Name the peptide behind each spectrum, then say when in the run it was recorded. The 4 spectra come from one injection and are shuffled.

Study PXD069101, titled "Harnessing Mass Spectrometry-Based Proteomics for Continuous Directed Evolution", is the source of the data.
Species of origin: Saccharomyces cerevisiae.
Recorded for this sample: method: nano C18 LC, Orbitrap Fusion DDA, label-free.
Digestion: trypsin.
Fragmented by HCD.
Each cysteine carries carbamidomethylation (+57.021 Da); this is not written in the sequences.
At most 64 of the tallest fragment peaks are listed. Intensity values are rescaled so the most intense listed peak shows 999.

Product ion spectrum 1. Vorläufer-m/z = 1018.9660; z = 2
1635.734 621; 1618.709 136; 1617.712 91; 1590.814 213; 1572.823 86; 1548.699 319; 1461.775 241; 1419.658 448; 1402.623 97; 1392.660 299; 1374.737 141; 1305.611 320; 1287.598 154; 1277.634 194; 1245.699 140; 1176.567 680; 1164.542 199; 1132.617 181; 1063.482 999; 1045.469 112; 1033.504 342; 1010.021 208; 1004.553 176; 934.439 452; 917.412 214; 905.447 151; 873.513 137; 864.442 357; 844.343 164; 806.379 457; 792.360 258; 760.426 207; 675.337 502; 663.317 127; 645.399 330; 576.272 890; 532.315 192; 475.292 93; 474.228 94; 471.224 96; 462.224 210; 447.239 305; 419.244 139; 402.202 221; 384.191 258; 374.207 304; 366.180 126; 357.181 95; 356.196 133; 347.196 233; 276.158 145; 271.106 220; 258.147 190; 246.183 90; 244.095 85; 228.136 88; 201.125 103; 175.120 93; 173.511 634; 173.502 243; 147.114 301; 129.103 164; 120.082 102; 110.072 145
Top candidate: GSSGLSENEIEQMVNDAEK [0.99]
Peak labels:
- 1063.482: y9+
- 576.272: y5+
- 1176.567: y10+
- 1635.734: y14+
- 675.337: y6+
- 806.379: y7+
- 934.439: y8+
- 1419.658: y12+
- 1305.611: y11+
- 1548.699: y13+
- 374.207: a5+
- 147.114: y1+
- 384.191: b5-H2O+
- 347.196: y3+
- 402.202: b5+
- 271.106: b4-H2O+
- 917.412: y8-NH3+
- 462.224: y4+
- 258.147: y2-H2O+
- 129.103: y1-H2O+
- 844.343: b9-NH3+
- 1287.598: y11-H2O+
- 276.158: y2+
- 1618.709: y14-NH3+
- 1045.469: y9-H2O+
- 201.125: int(LS)
- 1402.623: y12-NH3+
- 471.224: b6-H2O+
- 357.181: int(NEI)
- 1617.712: y14-H2O+
- 244.095: int(EN)
Retention time: 25.0 min

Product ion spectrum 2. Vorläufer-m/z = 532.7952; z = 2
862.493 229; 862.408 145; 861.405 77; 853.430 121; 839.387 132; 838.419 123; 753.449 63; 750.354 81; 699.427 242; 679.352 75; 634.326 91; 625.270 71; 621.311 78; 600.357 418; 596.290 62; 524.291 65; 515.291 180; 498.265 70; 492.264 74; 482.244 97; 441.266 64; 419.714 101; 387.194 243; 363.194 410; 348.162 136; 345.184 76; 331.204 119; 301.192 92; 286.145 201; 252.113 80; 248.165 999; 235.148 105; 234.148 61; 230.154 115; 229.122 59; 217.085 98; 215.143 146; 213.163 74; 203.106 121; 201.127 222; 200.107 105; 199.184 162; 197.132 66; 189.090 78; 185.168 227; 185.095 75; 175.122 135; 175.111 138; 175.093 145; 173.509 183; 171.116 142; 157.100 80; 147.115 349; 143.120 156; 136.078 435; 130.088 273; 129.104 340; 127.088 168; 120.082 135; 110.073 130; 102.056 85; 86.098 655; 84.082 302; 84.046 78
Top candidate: TTYVTQRPV [0.99]
Peak labels:
- 136.078: immonium Y
- 600.357: y5+
- 699.427: y6+
- 862.493: y7+
- 215.143: y2+
- 175.111: a2+
- 348.162: b3-H2O+
- 203.106: b2+
- 84.046: immonium Q-NH3
- 185.095: b2-H2O+
- 197.132: y2-H2O+
- 524.291: parent-NH3++
Retention time: 10.7 min

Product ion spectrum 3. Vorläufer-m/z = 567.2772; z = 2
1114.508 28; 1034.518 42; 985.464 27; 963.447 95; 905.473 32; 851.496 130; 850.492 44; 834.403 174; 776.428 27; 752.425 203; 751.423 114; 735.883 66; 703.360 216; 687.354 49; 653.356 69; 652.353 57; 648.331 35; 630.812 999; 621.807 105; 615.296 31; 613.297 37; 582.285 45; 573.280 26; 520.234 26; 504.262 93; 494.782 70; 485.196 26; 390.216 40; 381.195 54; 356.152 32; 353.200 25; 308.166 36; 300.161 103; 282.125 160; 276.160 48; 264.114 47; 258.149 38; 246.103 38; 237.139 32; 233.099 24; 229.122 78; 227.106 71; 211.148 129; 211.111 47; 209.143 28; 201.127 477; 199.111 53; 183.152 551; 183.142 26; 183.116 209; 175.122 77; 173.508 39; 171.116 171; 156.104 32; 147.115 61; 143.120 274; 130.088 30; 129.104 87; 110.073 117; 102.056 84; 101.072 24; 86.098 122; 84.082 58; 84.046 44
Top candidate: GLEMAQNSQR [0.99]
Peak labels:
- 143.120: a2+
- 703.360: y6+
- 834.403: y7+
- 171.116: b2+
- 86.098: immonium L/I
- 300.161: b3+
- 963.447: y8+
- 504.262: y4+
- 102.056: immonium E
- 175.122: y1+
- 84.046: immonium E-H2O
- 390.216: y3+
- 615.296: y5-NH3+
- 101.072: immonium Q
Retention time: 9.0 min

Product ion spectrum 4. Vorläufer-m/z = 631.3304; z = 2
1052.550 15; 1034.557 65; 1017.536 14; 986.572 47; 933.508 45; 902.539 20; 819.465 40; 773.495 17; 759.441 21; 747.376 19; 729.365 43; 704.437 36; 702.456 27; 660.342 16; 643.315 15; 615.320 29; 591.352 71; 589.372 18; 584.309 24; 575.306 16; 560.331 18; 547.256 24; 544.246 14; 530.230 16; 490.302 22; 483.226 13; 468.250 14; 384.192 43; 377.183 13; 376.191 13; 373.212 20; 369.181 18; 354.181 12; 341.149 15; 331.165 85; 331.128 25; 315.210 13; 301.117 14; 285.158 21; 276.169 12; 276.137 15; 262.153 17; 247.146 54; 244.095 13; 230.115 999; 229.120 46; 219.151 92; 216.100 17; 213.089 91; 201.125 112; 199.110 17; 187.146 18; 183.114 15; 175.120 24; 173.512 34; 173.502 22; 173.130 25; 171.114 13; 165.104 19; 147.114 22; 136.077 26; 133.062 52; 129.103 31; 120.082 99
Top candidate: FVENGISIATPN [0.99]
Peak labels:
- 230.115: y2+
- 201.125: int(IS)
- 120.082: immonium F
- 219.151: a2+
- 213.089: y2-NH3+
- 331.165: y3+
- 247.146: b2+
- 133.062: y1+
- 229.120: int(VE)
- 729.365: b7-H2O+
- 384.192: y4-H2O+
- 173.130: int(IS-CO)
- 547.256: b5+
- 584.309: y6-H2O+
- 285.158: int(NGI)
- 373.212: int(SIAT)
- 747.376: b7+
- 216.100: int(EN-CO)
- 199.110: int(TP)
- 660.342: b6+
- 530.230: b5-NH3+
- 643.315: b6-NH3+
- 183.114: int(IS-H2O)
- 301.117: int(ENG)
- 376.191: b3+
- 244.095: int(EN)
- 171.114: int(GI)
Retention time: 19.7 min